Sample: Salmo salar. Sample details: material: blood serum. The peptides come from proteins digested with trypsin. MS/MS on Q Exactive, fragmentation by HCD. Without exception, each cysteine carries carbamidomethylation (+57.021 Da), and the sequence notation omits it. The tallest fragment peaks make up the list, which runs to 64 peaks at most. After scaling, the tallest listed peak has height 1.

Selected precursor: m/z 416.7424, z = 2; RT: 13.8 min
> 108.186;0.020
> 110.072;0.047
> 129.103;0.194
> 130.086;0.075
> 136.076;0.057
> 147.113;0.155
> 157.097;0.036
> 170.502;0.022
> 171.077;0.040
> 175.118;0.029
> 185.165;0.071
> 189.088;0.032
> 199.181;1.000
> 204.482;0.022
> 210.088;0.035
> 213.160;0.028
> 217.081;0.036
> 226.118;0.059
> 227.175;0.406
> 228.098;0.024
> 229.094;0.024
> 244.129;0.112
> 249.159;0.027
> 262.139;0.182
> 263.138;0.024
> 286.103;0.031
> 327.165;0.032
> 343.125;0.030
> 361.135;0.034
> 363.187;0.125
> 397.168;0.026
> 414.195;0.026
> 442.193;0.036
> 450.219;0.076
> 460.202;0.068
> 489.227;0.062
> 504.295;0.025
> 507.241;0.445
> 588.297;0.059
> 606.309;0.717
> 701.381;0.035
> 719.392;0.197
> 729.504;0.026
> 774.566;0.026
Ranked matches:
* ILVGSTDK 99%
Chemical formula: C36H65N9O13 | Backbone bonds with an ion: 7 of 7 | Protein: Protein LEG1 homolog (LOC106607754, A0A1S3S853) | Protein's organism: Salmo salar | Measured neutral mass: 831.470 Da | Order not fixed by the main ion series: none
Fragment assignments: a2 at 199.181; y6 at 606.309; y5 at 507.241; b2 at 227.175; y7 at 719.392; y1-H2O at 129.103; y2 at 262.139; y1 at 147.113; y3 at 363.187; y2-H2O at 244.129; y4 at 450.219; y1-NH3 at 130.086; internal LV-CO at 185.165; y5-H2O at 489.227; y6-H2O at 588.297; internal ST-H2O at 171.077; internal VG at 157.097; internal TD at 217.081; y7-H2O at 701.381; internal GSTD at 361.135; internal ST at 189.088; internal LV at 213.160